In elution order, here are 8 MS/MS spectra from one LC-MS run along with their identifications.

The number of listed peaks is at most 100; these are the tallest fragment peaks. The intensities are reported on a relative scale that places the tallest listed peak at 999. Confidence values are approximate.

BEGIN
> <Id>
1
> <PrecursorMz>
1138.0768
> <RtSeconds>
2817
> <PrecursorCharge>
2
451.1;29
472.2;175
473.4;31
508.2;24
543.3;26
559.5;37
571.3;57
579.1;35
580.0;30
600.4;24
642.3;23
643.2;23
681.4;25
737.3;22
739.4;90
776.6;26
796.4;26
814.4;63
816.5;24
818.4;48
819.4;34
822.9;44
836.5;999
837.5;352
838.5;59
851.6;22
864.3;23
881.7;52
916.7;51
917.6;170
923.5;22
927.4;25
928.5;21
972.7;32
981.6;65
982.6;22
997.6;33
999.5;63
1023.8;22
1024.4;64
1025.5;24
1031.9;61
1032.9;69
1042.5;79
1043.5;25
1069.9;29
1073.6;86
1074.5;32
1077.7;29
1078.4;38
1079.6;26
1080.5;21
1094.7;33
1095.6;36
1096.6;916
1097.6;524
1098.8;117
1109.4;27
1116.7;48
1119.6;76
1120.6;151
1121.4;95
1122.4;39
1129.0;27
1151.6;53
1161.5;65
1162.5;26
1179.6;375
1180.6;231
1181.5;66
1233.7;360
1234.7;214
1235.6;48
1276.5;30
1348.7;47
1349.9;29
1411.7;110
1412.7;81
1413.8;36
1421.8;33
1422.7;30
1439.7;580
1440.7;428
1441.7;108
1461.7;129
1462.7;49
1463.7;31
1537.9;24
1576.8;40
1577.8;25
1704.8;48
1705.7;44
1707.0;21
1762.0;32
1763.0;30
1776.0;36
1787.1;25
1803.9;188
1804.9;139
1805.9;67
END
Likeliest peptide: VLTEAGQDLDHPYPPAVPEAR, secure, 99%
Ions assigned:
472.2  y4
473.4  y4 isotope
543.3  a6
642.3  y6
681.4  b7-H2O
739.4  y7
796.4  b8-H2O
814.4  b8
836.5  y8
837.5  y8 isotope
927.4  b9
999.5  y9
1024.4  b10-H2O
1042.5  b10
1043.5  b10 isotope
1096.6  y10
1097.6  y10 isotope
1161.5  b11-H2O
1179.6  b11
1180.6  b11 isotope
1233.7  y11
1234.7  y11 isotope
1276.5  b12
1348.7  y12
1349.9  y12 isotope
1411.7  a13
1439.7  b13
1440.7  b13 isotope
1461.7  y13
1462.7  y13 isotope
1576.8  y14
1577.8  y14 isotope
1803.9  b17
1804.9  b17 isotope

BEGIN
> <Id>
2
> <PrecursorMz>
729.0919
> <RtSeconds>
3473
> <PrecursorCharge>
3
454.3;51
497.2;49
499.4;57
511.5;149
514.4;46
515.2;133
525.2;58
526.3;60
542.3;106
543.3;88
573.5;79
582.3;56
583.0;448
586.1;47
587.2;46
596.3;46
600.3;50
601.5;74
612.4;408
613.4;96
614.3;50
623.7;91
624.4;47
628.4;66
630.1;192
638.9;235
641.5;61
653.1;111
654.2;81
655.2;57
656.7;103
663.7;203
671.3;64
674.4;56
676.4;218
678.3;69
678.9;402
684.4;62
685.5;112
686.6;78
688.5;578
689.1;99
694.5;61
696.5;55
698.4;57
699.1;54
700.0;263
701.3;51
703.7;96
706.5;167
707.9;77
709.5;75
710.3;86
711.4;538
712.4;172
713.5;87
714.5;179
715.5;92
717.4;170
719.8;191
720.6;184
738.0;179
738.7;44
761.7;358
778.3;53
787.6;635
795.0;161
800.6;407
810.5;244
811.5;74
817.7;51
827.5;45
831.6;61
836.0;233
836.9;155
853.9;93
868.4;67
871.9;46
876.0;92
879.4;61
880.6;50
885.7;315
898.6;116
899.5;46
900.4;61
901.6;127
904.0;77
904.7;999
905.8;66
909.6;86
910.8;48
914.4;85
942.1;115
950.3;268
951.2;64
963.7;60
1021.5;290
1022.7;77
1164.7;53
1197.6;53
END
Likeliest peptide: KLGHM[Oxidation]PELVPSAVVVPAGIVR, probable, 95%
Ions assigned:
511.5  b9++
515.2  y5
583.0  y12++
612.4  y6
613.4  y6 isotope
638.9  b12++
688.5  b13++
689.1  y14++
711.4  y7
712.4  y7 isotope
738.0  b14++
787.6  b15++
810.5  y8
811.5  y8 isotope
836.0  b16++
876.0  y17++
909.6  y9
1021.5  b9
1022.7  b9 isotope
1164.7  y12

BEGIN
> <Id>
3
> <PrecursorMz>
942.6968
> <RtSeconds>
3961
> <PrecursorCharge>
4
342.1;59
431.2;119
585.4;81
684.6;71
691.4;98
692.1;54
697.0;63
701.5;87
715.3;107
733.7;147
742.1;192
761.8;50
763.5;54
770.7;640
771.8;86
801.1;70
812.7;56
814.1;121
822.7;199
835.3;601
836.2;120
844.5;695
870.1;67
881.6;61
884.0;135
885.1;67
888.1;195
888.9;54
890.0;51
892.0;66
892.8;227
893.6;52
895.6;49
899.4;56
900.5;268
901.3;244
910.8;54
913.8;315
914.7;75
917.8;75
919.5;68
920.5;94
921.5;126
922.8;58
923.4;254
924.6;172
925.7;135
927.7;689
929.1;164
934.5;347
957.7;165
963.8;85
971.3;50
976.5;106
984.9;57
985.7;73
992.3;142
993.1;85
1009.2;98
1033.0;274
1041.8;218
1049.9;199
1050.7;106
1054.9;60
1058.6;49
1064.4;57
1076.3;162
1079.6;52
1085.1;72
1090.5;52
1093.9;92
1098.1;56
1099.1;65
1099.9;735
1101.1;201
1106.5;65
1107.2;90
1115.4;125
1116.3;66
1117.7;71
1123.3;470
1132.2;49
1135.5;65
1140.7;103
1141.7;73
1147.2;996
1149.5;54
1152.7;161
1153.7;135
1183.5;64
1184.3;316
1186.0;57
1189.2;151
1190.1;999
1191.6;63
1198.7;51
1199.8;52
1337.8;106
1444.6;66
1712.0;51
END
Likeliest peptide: TTQAAAEAHPDDLANYDAILFGTPTRFGNMSGQMR, secure, 99%
Ions assigned:
691.4  y6-H2O or y12++
697.0  b14++
742.1  y13++
770.7  y14++
835.3  b16++
884.0  b17-H2O++
892.8  b17++ or y24+++
900.5  y16++
984.9  b19++
1041.8  b20++
1049.9  y19++
1115.4  b21++
1123.3  y31+++ or y20-NH3++
1183.5  y10
1191.6  b12-NH3

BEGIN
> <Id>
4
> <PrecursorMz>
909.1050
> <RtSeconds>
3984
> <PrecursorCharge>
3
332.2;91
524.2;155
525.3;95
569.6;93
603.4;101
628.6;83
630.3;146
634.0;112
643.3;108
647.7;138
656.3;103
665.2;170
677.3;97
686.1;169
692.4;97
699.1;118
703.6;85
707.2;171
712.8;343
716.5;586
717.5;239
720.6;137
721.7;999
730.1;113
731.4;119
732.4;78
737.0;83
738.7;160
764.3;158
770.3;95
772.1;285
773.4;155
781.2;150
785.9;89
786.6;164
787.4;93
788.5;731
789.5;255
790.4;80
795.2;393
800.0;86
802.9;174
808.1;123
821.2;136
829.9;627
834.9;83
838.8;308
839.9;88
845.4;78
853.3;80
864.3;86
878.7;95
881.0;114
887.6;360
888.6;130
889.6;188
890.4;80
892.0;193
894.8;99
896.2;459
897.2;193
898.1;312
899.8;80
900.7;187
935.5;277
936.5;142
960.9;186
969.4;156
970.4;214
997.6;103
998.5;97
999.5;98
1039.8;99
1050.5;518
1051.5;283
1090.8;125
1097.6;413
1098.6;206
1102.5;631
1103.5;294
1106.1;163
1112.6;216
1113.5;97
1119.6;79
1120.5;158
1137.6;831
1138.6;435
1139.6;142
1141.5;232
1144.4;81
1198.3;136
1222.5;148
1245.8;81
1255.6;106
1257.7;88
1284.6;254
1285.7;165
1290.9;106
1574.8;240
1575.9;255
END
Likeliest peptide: IGIFDNHSLDGSNAFSDFGTNALNAK, secure, 99%
Ions assigned:
332.2  y3
630.3  y6
643.3  b6-NH3 or y12++
686.1  b13++
721.7  b14++
731.4  y7
785.9  b15-H2O++
788.5  y8
789.5  y8 isotope
795.2  b15++
829.9  b16-H2O++ or b16-NH3++
838.8  b16++
896.2  b17++
935.5  y9
936.5  y9 isotope
969.4  b18++
997.6  b9
1050.5  y10
1051.5  y10 isotope
1090.8  y21++
1112.6  b10
1113.5  b10 isotope
1119.6  y11-H2O
1120.5  y11-NH3
1137.6  y11
1138.6  y11 isotope
1141.5  b22++ or a11
1284.6  y12
1285.7  y12 isotope

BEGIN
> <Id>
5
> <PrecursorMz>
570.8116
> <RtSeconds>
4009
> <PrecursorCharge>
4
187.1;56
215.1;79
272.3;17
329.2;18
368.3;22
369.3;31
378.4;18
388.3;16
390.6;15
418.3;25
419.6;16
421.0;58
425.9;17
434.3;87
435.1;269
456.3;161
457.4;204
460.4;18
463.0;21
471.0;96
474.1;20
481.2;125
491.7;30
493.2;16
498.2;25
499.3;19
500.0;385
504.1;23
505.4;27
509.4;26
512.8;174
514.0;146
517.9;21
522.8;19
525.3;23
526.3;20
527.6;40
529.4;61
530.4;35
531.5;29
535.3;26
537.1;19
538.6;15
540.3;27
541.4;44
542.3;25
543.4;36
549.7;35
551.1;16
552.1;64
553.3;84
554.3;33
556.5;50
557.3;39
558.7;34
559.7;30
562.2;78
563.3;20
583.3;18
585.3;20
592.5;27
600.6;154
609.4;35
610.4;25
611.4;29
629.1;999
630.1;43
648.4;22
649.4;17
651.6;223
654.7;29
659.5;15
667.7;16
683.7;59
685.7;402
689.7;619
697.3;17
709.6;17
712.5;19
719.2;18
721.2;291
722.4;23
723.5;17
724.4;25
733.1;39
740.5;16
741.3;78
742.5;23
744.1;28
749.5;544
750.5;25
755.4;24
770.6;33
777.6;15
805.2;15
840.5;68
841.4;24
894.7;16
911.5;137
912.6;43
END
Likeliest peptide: DVNPDEAVAIGAAVQGAVLSGAKK, probable, 90%
Ions assigned:
215.1  b2
456.3  b9++
457.4  y15+++
481.2  y16+++
512.8  b10++
600.6  y13++
629.1  y14++
651.6  y21+++
685.7  y15++
689.7  y22+++
721.2  y16++
741.3  b7
742.5  b7 isotope
840.5  b8
841.4  b8 isotope
911.5  b9
912.6  b9 isotope

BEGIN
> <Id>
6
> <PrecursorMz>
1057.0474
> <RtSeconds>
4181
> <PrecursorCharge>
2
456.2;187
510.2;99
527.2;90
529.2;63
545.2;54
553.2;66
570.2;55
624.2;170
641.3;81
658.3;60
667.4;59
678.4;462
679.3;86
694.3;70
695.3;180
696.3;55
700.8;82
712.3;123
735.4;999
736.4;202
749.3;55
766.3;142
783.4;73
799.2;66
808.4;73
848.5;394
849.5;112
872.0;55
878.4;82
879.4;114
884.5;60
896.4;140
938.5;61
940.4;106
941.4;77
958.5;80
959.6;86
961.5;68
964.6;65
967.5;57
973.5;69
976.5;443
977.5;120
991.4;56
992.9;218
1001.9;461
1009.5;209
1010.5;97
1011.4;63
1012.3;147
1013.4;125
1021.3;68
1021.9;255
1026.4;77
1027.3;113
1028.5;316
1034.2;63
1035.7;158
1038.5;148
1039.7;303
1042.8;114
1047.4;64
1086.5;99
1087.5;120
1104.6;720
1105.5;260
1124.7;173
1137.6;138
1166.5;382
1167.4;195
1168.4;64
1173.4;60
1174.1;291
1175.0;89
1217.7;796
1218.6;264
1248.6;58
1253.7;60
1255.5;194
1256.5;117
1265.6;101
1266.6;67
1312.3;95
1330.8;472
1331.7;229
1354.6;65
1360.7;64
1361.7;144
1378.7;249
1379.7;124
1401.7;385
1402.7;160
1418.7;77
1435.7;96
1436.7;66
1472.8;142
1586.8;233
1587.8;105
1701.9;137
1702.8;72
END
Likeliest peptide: APGWDNAALLQQLGPASFTR, secure, 99%
Ions assigned:
510.2  y4
527.2  b5
624.2  b6-NH3
641.3  b6
678.4  y6
679.3  y6 isotope
694.3  b7-H2O
695.3  b7-NH3
696.3  b7-NH3 isotope
712.3  b7
735.4  y7
736.4  y7 isotope
766.3  b8-NH3
783.4  b8
848.5  y8
849.5  y8 isotope
878.4  b9-H2O
879.4  b9-NH3
896.4  b9
958.5  y9-H2O
976.5  y9
977.5  y9 isotope
991.4  b10-H2O
1009.5  b10
1010.5  b10 isotope
1086.5  y10-H2O
1087.5  y10-NH3
1104.6  y10
1105.5  y10 isotope
1137.6  b11
1217.7  y11
1218.6  y11 isotope
1248.6  b12-NH3
1265.6  b12
1266.6  b12 isotope
1330.8  y12
1331.7  y12 isotope
1360.7  b13-H2O
1361.7  b13-NH3
1378.7  b13
1379.7  b13 isotope
1401.7  y13
1402.7  y13 isotope
1418.7  b14-NH3
1435.7  b14
1436.7  b14 isotope
1472.8  y14
1586.8  y15
1587.8  y15 isotope
1701.9  y16
1702.8  y16 isotope

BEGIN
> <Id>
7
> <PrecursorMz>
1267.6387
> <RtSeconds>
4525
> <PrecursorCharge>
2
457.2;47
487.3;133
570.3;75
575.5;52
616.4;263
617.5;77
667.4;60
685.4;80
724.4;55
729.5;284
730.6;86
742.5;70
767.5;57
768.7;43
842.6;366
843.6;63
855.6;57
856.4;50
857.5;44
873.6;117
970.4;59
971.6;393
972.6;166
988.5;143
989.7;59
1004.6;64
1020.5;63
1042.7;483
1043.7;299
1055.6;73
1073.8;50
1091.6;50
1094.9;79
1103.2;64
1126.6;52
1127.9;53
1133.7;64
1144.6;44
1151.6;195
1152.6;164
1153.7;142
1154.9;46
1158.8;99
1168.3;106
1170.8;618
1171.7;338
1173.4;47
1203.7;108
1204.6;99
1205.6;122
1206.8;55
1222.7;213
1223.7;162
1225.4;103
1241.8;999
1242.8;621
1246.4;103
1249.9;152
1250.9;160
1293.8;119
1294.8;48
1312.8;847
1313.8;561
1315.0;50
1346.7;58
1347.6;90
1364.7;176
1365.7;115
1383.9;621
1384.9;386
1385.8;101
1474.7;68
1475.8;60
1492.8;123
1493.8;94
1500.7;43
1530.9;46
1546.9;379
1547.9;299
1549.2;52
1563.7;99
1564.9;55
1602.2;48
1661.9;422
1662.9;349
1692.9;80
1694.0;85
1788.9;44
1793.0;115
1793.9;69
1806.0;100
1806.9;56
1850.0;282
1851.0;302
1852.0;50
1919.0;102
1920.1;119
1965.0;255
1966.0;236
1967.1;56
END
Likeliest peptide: LSQQLDGMDYAAAQAELLEQIAR, secure, 99%
Ions assigned:
457.2  b4
487.3  y4
570.3  b5
616.4  y5
617.5  y5 isotope
667.4  b6-H2O
685.4  b6
724.4  b7-H2O
729.5  y6
730.6  y6 isotope
742.5  b7
842.6  y7
843.6  y7 isotope
855.6  b8-H2O
873.6  b8
970.4  b9-H2O
971.6  y8
972.6  y8 isotope
988.5  b9
989.7  b9 isotope
1042.7  y9
1043.7  y9 isotope
1133.7  b10-H2O
1151.6  b10
1152.6  b10 isotope
1158.8  y21-H2O++
1170.8  y10
1171.7  y10 isotope
1205.6  b11-NH3
1222.7  b11
1223.7  b11 isotope
1241.8  y11
1242.8  y11 isotope
1293.8  b12
1312.8  y12
1313.8  y12 isotope
1346.7  b13-H2O
1347.6  b13-NH3
1364.7  b13
1365.7  b13 isotope
1383.9  y13
1384.9  y13 isotope
1474.7  b14-H2O
1492.8  b14
1493.8  b14 isotope
1546.9  y14
1547.9  y14 isotope
1563.7  b15
1661.9  y15
1662.9  y15 isotope
1692.9  b16
1694.0  b16 isotope
1788.9  b17-NH3
1793.0  y16
1793.9  y16 isotope
1806.0  b17
1806.9  b17 isotope
1850.0  y17
1851.0  y17 isotope
1919.0  b18
1920.1  b18 isotope
1965.0  y18
1966.0  y18 isotope

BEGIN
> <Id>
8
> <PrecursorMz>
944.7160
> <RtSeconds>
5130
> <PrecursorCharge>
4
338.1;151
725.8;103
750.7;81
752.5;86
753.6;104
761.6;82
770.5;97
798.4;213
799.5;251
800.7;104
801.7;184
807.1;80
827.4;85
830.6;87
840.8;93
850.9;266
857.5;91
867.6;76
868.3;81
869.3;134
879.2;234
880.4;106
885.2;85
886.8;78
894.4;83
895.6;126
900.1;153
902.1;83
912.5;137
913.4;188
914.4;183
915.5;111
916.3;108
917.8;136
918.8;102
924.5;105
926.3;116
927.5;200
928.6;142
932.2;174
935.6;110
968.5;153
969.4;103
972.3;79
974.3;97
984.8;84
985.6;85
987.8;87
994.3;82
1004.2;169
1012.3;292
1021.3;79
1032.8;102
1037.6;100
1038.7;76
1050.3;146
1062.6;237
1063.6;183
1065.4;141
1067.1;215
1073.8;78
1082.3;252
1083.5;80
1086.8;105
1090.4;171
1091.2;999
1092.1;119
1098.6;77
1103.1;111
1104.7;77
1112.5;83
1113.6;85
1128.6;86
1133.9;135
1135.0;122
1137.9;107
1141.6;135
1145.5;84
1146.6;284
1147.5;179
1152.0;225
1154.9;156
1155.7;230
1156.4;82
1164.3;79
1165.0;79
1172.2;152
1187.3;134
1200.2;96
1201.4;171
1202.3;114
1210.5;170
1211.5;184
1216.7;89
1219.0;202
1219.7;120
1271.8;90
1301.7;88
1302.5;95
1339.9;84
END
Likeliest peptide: SKAPVSQQTNANLQQGTSTTTTQEVAGTGHWIDYR, secure, 99%
Ions assigned:
338.1  y2
752.5  y5
798.4  b15++ or a8
867.6  y15++
927.5  b9
928.6  b9 isotope
968.5  y17++
1012.3  y18++
1062.6  y19++
1091.2  y20++
1098.6  y30+++
1104.7  y9
1112.5  b11
1164.3  y32+++
1187.3  b23++
1219.0  y22++

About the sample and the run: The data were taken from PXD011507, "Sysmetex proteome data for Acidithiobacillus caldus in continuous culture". The sample was sourced from Acidithiobacillus caldus. Acetone-precipitated proteins dissolved in urea/thiourea, reduced with DTT, alkylated with iodoacetamide, digested with LysC then trypsin, desalted on STAGE tips; nano-LC with a 180 min gradient, Orbitrap MS/MS, positive mode, data-dependent acquisition. The protease used was trypsin. Instrument = LTQ Orbitrap Elite; fragmentation = CID. Fragments were measured at unit resolution, so match them within 0.5 m/z.